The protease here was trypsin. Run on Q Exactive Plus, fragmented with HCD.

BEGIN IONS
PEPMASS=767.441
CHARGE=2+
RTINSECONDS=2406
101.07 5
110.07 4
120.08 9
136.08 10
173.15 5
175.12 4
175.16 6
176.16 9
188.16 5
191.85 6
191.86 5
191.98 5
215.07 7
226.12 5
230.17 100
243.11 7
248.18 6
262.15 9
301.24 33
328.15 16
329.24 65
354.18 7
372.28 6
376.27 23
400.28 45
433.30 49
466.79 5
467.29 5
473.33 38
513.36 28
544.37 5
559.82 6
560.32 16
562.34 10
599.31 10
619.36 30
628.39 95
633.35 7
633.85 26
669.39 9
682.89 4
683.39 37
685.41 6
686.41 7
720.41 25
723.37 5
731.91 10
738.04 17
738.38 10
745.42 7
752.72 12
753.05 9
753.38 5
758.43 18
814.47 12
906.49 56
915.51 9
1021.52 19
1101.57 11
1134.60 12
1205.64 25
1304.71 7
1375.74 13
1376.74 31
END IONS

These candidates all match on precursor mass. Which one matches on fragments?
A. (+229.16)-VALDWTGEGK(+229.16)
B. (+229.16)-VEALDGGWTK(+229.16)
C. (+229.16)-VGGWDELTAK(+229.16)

Result: A, (+229.16)-VALDWTGEGK(+229.16). The counts of b and y ions that match are 16 for A, 4 for B and 3 for C.

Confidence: 0.99
Peaks accounted for:
230.17 whole tag
301.24 a1
329.24 b1
372.28 a2
376.27 y1
400.28 b2
433.30 y2
513.36 b3
562.34 y3
619.36 y4
628.39 b4
720.41 y5
758.43 parent-H2O 2+
814.47 b5
906.49 y6
915.51 b6
1021.52 y7
1101.57 b8
1134.60 y8
1205.64 y9